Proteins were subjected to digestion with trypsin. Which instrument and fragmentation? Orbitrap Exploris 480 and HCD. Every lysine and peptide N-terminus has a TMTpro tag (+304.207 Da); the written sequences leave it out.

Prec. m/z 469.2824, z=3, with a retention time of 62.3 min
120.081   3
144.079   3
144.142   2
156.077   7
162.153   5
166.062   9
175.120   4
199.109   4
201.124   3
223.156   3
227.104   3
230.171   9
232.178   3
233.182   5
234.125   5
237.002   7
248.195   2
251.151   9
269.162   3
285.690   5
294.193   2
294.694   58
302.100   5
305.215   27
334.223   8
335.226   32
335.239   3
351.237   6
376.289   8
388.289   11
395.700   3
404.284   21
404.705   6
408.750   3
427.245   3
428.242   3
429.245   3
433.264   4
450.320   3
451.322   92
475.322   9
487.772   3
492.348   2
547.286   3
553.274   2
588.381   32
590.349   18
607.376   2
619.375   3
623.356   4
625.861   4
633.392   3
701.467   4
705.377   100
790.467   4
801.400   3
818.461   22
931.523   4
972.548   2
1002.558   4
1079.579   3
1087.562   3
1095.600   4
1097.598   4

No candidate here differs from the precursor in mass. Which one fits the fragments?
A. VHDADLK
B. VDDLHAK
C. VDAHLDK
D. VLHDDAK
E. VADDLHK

Choose E, VADDLHK. b and y ions matched: 3 for A, 3 for B, 5 for C, 3 for D and 13 for E.

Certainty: 99%
Ions assigned: {"int(LH-28)": 223.156, "int(LH)": 251.151, "y(2)^2+": 294.694, "int(ADD)": 302.100, "intact tag": 305.215, "y(3)^2+": 351.237, "a(1)": 376.289, "b(1)": 404.284, "y(4)^2+": 408.750, "y(1)": 451.322, "b(2)": 475.322, "y(2)": 588.381, "b(3)": 590.349, "y(3)": 701.467, "b(4)": 705.377, "a(5)": 790.467, "b(5)": 818.461, "y(5)": 931.523, "y(6)": 1002.558}